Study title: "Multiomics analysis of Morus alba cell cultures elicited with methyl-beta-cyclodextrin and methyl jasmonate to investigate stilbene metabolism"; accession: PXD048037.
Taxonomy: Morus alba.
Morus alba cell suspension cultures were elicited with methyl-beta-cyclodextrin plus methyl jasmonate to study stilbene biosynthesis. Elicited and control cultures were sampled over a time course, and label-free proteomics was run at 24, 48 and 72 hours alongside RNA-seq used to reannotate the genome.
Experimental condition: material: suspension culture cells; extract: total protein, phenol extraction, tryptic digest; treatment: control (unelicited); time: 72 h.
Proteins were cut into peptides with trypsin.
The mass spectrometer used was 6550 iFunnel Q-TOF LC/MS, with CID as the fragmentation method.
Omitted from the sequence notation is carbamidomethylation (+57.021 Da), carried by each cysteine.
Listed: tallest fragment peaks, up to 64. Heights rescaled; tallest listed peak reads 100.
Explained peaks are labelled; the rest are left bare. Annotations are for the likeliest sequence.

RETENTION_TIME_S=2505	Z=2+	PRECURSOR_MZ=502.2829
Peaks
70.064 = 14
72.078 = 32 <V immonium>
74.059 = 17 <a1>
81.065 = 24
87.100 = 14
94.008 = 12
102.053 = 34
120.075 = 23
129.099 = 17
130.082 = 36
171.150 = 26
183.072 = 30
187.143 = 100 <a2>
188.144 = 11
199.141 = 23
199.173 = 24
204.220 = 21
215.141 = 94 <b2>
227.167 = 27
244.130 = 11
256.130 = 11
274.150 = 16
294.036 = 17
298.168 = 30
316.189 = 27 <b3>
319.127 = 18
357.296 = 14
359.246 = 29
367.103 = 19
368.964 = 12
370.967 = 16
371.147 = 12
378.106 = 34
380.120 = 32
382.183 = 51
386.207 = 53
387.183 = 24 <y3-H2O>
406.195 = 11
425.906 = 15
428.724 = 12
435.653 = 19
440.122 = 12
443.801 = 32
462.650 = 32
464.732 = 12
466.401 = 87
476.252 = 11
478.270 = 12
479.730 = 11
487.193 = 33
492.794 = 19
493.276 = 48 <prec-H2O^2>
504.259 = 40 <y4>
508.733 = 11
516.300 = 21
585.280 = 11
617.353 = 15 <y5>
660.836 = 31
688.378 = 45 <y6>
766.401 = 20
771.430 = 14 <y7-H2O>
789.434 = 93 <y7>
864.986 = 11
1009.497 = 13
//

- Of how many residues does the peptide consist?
  Its length is 9 residues.

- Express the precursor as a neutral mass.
  It comes to 1002.551 Da, via (m/z − 1.00728) × 2.

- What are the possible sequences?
  TLTALVEEK
Estimated confidence: 0.90
Next best: none

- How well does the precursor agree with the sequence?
  Referenced to the computed m/z of 502.2871, the error is -8.4 ppm.

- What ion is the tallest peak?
  m/z 187.143 is a2: the first 2 residues (TL), charge 1+, minus CO.

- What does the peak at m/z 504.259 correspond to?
  m/z 504.259 is identified as y4, representing the last 4 residues (VEEK), charge 1+.